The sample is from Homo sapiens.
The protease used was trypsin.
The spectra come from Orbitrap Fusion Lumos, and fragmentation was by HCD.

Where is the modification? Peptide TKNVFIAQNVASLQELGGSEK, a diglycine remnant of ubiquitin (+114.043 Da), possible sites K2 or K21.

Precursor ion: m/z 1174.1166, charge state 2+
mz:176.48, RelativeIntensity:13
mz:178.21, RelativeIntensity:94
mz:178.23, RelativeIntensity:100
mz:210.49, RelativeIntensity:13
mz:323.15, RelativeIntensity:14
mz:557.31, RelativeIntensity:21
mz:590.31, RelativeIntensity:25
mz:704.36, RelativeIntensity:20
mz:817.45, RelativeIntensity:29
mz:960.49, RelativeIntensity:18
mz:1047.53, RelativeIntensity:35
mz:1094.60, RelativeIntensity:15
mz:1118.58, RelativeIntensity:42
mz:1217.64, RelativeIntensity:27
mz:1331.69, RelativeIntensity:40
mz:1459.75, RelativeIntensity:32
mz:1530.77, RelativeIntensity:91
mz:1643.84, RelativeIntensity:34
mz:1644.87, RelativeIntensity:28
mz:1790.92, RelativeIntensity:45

K2 carries the modification: TK(gg)NVFIAQNVASLQELGGSEK. ion(s): y11 at 1118.58, y15 at 1530.77 and y17 at 1790.92 | fits: K2 | does not fit: K21.

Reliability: high, 99%
Labelled peaks: 590.31 y6; 960.49 y9; 1047.53 y10; 1118.58 y11; 1217.64 y12; 1331.69 y13; 1459.75 y14; 1530.77 y15; 1643.84 y16; 1790.92 y17; 557.31 b4; 817.45 b6